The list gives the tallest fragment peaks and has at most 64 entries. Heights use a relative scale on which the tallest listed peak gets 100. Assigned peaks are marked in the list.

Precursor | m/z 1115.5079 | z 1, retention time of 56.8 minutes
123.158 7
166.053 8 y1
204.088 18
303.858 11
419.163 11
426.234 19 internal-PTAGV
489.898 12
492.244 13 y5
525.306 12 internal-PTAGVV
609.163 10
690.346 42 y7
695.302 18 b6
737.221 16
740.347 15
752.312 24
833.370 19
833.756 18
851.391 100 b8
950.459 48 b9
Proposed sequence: FYDPTAGVVM(ox) [0.99]
Mods: oxidation on M10 | Calculated mass: 1114.5005 Da | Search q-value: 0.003 | Protein's organism: Homo sapiens | Measured neutral mass: 1114.501 Da

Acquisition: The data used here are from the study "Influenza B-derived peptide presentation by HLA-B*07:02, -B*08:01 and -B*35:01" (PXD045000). Sample: Homo sapiens. Recorded for this sample: strain: C1R.B*07:02; material: B-lymphoblastoid cells; genotype: transfected with HLA-B*07:02; treatment: uninfected; extract: HLA class I peptides immunopurified with W6/32 antibody; fraction: pool 1. The peptides went into the measurement without being digested by a protease. Instrument used: Q Exactive.